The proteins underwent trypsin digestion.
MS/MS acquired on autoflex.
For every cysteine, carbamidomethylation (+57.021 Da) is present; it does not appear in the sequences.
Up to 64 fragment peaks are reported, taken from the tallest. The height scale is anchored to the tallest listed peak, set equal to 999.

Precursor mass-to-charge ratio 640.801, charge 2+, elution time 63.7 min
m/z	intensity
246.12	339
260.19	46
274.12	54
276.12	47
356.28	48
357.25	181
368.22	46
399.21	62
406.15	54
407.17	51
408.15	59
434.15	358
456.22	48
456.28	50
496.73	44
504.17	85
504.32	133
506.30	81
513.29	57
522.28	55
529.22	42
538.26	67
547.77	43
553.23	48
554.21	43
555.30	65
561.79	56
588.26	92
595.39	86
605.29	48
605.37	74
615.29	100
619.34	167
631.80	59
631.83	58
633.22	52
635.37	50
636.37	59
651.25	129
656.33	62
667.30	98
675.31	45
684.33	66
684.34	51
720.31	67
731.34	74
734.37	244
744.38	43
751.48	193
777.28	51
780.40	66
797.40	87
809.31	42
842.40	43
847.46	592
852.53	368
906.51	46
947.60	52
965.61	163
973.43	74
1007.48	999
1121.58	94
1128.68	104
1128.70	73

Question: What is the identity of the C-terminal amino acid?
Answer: It is lysine (K).

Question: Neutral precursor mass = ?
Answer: Subtract 1.00728 from the m/z and multiply the result by 2: 1279.587 Da.

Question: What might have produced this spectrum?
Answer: CLCLDDFPIK
Probability: 99%

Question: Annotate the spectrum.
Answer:
357.25 → y3+
504.32 → y4+
619.34 → y5+
734.37 → y6+
847.46 → y7+
1007.48 → y8+
274.12 → b2+
434.15 → b3+
777.28 → b6+
529.22 → b4-H2O+
246.12 → a2+
406.15 → a3+
631.80 → parent-H2O++
504.17 → internal CLDD